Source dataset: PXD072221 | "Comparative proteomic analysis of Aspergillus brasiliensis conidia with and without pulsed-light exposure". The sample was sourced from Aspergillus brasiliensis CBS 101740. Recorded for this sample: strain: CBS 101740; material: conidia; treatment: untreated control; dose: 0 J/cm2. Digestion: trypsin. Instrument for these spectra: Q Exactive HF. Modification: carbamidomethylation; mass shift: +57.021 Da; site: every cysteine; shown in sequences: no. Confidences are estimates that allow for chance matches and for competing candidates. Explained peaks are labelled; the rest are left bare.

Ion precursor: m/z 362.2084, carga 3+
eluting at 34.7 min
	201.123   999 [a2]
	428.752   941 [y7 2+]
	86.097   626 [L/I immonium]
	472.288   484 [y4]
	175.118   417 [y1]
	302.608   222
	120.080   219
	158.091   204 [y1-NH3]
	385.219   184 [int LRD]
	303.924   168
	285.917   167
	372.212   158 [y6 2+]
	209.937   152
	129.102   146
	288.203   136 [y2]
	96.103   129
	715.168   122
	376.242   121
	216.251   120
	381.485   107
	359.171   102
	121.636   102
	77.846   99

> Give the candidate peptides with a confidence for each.
DLLRDPSIR (0.99)

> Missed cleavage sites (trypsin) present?
1 in total, after R4.

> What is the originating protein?
D-xylose 1-dehydrogenase (NADP(+), D-xylono-1,5-lactone-forming) (ASPBRDRAFT_176823, A0A1L9UN42), residues 23 to 31.

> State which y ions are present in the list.
y1, y2, y4, y6 and y7.